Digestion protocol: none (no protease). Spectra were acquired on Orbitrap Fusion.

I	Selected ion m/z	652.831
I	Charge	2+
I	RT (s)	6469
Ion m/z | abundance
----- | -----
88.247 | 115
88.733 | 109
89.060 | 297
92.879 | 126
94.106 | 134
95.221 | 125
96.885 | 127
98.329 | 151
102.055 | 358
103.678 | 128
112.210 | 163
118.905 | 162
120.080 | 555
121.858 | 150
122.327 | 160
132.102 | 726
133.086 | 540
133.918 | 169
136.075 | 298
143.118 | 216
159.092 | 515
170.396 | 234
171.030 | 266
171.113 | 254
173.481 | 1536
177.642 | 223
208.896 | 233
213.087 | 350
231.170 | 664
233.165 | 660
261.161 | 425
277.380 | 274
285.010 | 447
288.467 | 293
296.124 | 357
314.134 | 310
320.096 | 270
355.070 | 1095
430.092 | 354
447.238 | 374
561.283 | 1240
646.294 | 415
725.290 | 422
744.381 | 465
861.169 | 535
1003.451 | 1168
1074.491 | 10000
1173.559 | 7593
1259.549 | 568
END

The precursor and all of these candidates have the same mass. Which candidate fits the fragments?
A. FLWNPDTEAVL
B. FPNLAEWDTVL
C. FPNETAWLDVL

A, namely FLWNPDTEAVL.

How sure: firm, 99%
Annotated peaks: 102.055 is Imm-E, 120.080 is Imm-F, 132.102 is y1, 143.118 is int. AV-CO, 159.092 is Imm-W, 171.113 is int. AV, 213.087 is int. PD, 231.170 is y2, 233.165 is a2, 261.161 is b2, 296.124 is int. PDT-H2O, 314.134 is int. PDT, 447.238 is b3, 561.283 is b4, 744.381 is y7, 1003.451 is b8, 1074.491 is b9, 1173.559 is b10